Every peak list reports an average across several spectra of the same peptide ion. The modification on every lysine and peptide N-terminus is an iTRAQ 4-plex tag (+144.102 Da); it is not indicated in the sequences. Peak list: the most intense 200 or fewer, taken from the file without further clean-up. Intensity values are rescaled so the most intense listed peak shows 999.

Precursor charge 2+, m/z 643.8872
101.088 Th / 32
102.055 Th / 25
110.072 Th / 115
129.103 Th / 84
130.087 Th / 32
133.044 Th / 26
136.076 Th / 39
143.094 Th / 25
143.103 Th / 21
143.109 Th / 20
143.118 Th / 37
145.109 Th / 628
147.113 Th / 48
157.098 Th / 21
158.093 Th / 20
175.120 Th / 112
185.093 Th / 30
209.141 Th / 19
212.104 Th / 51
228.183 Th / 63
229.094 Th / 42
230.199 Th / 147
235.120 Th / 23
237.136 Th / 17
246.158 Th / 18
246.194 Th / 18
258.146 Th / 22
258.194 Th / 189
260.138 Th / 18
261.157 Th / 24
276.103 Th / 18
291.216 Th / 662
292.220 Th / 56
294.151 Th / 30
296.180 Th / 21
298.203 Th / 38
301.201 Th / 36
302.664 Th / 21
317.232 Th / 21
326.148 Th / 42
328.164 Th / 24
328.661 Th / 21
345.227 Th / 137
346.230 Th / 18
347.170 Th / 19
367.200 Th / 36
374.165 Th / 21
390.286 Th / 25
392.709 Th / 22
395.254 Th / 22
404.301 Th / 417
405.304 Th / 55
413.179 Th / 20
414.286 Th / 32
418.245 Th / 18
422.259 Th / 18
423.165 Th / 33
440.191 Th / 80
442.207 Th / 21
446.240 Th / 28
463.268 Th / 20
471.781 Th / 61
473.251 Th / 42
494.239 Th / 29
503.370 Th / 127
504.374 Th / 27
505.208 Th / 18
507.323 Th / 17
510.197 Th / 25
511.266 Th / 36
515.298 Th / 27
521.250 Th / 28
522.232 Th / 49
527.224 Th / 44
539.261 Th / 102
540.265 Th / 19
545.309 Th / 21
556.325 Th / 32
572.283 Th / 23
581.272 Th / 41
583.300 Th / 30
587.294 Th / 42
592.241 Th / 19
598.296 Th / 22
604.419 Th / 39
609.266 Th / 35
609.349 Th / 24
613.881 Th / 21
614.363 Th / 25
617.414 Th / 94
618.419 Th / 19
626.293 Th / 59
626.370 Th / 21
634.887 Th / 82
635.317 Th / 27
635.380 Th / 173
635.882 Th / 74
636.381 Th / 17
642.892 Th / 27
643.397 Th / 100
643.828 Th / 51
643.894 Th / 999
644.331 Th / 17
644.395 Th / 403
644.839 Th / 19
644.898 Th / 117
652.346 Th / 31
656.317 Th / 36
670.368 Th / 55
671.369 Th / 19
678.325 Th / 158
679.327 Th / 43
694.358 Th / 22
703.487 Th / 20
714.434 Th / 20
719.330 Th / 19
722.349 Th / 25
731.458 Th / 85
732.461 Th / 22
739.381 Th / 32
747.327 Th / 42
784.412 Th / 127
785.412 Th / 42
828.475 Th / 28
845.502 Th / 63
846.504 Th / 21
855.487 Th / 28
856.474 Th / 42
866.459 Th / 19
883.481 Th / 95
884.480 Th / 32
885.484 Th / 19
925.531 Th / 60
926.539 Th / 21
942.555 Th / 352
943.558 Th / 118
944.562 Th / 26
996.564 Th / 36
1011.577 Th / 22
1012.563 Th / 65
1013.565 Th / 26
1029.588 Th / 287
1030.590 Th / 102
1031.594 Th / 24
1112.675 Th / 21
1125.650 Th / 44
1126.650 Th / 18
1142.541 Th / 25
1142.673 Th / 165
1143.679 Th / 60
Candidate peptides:
1. ISPNNNVIK (prob. 99%)
Modified residues: only the fixed ones; Chemical formula: C51[13C]6H99N15[15N]2O16; Share of listed intensity explained: 70%; Species: Plasmodium falciparum
Fragment matches:
643.894,precursor 2+
291.216,y1
145.109,cleaved tag
404.301,y2
644.395,precursor 2+ iso1
942.555,y7
1029.588,y8
258.194,b1
635.380,precursor-NH3 2+
230.199,a1
345.227,b2
503.370,y3
784.412,b6
943.558,y7 iso1
644.898,precursor 2+ iso2
1030.590,y8 iso1
539.261,int(PNNNV)
883.481,b7
617.414,y4
731.458,y5
634.887,precursor-H2O 2+
440.191,int(PNNN)
635.882,precursor-NH3 2+ iso1
1012.563,y8-NH3
845.502,y6
471.781,y7 2+
925.531,y7-NH3
292.220,y1 iso1
670.368,b5
405.304,y2 iso1
212.104,int(PN)
229.094,int(NN)
326.148,int(PNN)
785.412,b6 iso1
996.564,b8
414.286,a3
556.325,b4
884.480,b7 iso1
652.346,int(PNNNVI)
185.093,int(SP)
828.475,y6-NH3
855.487,a7
504.374,y3 iso1
515.298,y8 2+
944.562,y7 iso2
1013.565,y8-NH3 iso1
328.164,int(NNV)
1031.594,y8 iso2
732.461,y5 iso1
1011.577,y8-H2O
926.539,y7-NH3 iso1
442.207,int(NNNV)
157.098,int(SP-CO)
846.504,y6 iso1
317.232,a2
463.268,y7-NH3 2+
413.179,int(SPNN)
714.434,y5-NH3
866.459,b7-NH3
618.419,y4 iso1
671.369,b5 iso1
885.484,b7 iso2
540.265,int(PNNNV) iso1
346.230,b2 iso1
636.381,precursor-NH3 2+ iso2

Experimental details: The biological source of the sample is Plasmodium falciparum. Note that fragmentation was by HCD.